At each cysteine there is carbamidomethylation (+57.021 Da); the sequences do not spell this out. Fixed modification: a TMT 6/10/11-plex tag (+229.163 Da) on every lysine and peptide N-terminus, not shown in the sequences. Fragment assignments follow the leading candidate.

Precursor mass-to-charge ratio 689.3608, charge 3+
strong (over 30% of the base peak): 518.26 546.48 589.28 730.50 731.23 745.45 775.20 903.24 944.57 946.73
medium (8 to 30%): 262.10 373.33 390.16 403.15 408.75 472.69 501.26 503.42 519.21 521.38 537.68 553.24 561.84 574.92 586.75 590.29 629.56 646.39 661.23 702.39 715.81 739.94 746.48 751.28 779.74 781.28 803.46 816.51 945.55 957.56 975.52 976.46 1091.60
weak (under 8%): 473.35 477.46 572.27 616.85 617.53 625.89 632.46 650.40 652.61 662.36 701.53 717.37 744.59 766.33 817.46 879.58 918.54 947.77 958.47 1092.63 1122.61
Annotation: 262.10 (y2); 390.16 (y3); 518.26 (y4); 589.28 (y5); 702.39 (y6); 803.46 (y7); 918.54 (y8); 975.52 (y9); 1122.61 (y10); 561.84 (y10²⁺); 625.89 (y11²⁺); 661.23 (y12²⁺); 646.39 (b4); 745.45 (b5); 816.51 (b6); 408.75 (b6²⁺); 944.57 (b7); 1091.60 (b8); 546.48 (b8²⁺); 574.92 (b9²⁺); 632.46 (b10²⁺); 775.20 (b13²⁺); 903.24 (b15²⁺); 946.73 (b16²⁺); 501.26 (y4-NH3); 572.27 (y5-NH3); 616.85 (y11-H2O²⁺); 730.50 (b12-H2O²⁺); 519.21 (y4 M+1); 590.29 (y5 M+1); 746.48 (b5 M+1); 817.46 (b6 M+1); 945.55 (b7 M+1); 976.46 (y9 M+1); 1092.63 (b8 M+1)
Peptide: LSDTVAQFGDTLAQQSR 99%
Molecular formula: C85[13C]4H145N24[15N]O31; Monoisotopic mass: 2065.0643 Da; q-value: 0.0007; Source protein: ABC1 atypical kinase-like domain-containing protein (PECAL_5P05750, A0A8J2SW06); Protein's organism: Pelagomonas calceolata; Observed mass: 2065.061 Da

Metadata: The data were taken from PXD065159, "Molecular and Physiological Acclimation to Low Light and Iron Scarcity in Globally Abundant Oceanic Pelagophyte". The sample analysed here came from Pelagomonas calceolata. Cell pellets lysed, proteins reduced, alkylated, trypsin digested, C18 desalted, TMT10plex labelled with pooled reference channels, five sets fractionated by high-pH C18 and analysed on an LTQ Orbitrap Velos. Sample details: strain: CCMP1756; material: cells; medium: Aquil synthetic seawater; mixed conditions: iron replete, deplete and resupply at high and low light, day and night, plus pooled reference; fraction: 3. Digestion: trypsin. Mass spectrometer: LTQ Orbitrap Velos. Fragmentation method: CID. The fragment scans are low resolution (about ±0.5 m/z).